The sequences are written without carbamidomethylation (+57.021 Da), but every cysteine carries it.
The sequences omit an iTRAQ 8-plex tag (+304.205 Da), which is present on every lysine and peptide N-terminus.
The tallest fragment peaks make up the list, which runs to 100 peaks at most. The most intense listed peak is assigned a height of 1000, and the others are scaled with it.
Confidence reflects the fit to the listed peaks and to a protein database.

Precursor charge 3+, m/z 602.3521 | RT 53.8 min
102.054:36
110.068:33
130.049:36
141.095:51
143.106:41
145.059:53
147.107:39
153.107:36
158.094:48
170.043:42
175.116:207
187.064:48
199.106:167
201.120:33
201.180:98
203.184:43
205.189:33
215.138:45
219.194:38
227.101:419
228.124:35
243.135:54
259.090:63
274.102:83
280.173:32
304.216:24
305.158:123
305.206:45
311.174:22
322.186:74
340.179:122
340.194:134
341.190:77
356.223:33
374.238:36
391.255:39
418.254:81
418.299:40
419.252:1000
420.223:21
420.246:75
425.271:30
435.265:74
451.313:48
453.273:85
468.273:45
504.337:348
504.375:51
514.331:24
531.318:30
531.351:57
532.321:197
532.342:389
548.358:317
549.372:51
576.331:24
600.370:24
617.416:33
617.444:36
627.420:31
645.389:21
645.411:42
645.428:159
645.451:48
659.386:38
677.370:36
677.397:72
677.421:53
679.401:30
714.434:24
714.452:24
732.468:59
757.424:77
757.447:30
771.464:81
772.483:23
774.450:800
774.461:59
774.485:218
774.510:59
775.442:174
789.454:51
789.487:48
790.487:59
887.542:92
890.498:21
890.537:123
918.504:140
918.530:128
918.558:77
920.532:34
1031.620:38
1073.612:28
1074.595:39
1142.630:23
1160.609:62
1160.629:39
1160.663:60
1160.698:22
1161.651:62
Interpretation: NLLSGEIPELLFR (secure, 99%)
Modified residues: only the fixed ones
Chemical formula: C76[13C]7H137N20[15N]O23
Monoisotopic mass: 1804.0401 Da
Bonds covered: 12 of 12
Observed mass: 1804.034 Da
Order not shown by the fragments: none
What each peak is:
419.252  b1
774.450  y6
532.342  b2
504.337  a2
548.358  y4
175.116  y1
645.428  b3
918.530  b6
305.158  y2-NH3
887.542  y7
453.273  int. IPEL
771.464  b5-H2O
757.424  y6-NH3
322.186  y2
435.265  y3
677.397  y5
732.468  b4
243.135  int. EI
789.487  b5
158.094  y1-NH3
215.138  int. EI-CO
391.255  a1
1160.629  y10
659.386  y5-H2O
1031.620  b7
356.223  int. ELL
627.420  b3-H2O
1073.612  y9
714.452  b4-H2O
514.331  b2-H2O
1142.630  y10-H2O

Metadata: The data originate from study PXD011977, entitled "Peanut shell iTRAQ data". The sample was prepared from Arachis hypogaea. Recorded for this sample: run type: fraction series; material: shell; extract: high-pH reversed-phase peptide fraction; itraq channels: mixed treatment conditions. The proteins were cleaved with trypsin. The mass spectrometer was TripleTOF 5600.